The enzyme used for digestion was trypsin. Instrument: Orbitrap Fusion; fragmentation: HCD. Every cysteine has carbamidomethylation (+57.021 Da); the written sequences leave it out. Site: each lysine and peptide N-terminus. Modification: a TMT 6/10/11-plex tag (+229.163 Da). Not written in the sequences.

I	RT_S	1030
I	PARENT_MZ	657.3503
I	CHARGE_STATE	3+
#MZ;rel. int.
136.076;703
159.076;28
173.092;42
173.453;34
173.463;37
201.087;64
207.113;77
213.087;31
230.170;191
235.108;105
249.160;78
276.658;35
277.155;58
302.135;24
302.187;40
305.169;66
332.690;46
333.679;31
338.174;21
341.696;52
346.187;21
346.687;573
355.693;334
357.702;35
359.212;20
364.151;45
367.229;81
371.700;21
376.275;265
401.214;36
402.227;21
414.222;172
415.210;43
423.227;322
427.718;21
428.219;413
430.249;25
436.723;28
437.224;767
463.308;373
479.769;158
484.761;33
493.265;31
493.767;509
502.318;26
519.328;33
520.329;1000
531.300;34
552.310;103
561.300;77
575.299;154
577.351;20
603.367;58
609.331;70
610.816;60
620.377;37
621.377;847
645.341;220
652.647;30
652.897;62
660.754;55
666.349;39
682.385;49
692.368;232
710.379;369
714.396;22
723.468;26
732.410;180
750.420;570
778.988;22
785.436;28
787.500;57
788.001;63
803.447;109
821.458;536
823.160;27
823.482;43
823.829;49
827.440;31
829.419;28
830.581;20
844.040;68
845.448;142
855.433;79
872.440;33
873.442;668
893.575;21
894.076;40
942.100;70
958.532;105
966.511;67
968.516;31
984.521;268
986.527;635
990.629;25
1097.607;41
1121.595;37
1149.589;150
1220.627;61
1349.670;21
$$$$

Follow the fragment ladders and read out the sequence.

Taking the precursor at m/z 657.3503 with its charge of 3+, we get a neutral mass of 1969.029 Da.

For the y series, read from the C-terminus and start from water plus a proton (19.018):
y1 376.275: +357.257 = K(+229.16)
y2 463.308: +87.033 = S
y3 520.329: +57.021 = G
y4 621.377: +101.048 = T
y5 750.420: +129.043 = E
y6 821.458: +71.038 = A
y7 984.521: +163.063 = Y
y8 1097.607: +113.086 = L/I
From the last y ion to the intact peptide (MH+): 872.43 = an unassigned stretch

From a start of one proton (1.007), the b ions read from the N-terminal end:
b1 367.229: +366.222 = H with the terminal +229.16
b3 552.310: +185.081 = possibly A + N, or G + Q
b4 609.331: +57.021 = G
b5 710.379: +101.048 = T
b6 873.442: +163.063 = Y
b7 986.527: +113.085 = L/I
b8 1149.589: +163.062 = Y
b9 1220.627: +71.038 = A
b10 1349.670: +129.043 = E

Combined: H<gap 185.081>GTYLYAETGSK. These steps give only the mass of each gap. Each L may be isoleucine.

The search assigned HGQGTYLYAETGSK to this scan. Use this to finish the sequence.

Gap 185.081 -> GQ (185.080)
Its calculated mass is 1969.031 Da, and the precursor gives 1969.029.

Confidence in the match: 99%
What each peak is: 136.076 [imm(Y)] | 159.076 [internal GT] | 173.092 [internal AE-CO] | 201.087 [internal AE] | 207.113 [internal YA-CO] | 230.170 [intact tag] | 235.108 [internal YA] | 249.160 [internal YL-CO] | 276.658 [b3²⁺] | 277.155 [internal YL] | 302.135 [internal AET] | 302.187 [y4-H2O²⁺] | 305.169 [b4²⁺] | 346.687 [b5-H2O²⁺] | 355.693 [b5²⁺] | 364.151 [internal YAE] | 367.229 [b1] | 376.275 [y1] | 402.227 [y6-H2O²⁺] | 428.219 [b6-H2O²⁺] | 437.224 [b6²⁺] | 463.308 [y2] | 484.761 [b7-H2O²⁺] | 493.767 [b7²⁺] | 502.318 [y3-H2O] | 520.329 [y3] | 552.310 [b3] | 575.299 [b8²⁺] | 603.367 [y4-H2O] | 609.331 [b4] | 610.816 [b9²⁺] | 621.377 [y4] | 682.385 [a5] | 692.368 [b5-H2O] | 710.379 [b5] | 732.410 [y5-H2O] | 750.420 [y5] | 803.447 [y6-H2O] | 821.458 [y6] | 845.448 [a6] | 855.433 [b6-H2O] | 873.442 [b6] | 958.532 [a7] | 966.511 [y7-H2O] | 968.516 [b7-H2O] | 984.521 [y7] | 986.527 [b7] | 1097.607 [y8] | 1121.595 [a8] | 1149.589 [b8] | 1220.627 [b9] | 1349.670 [b10]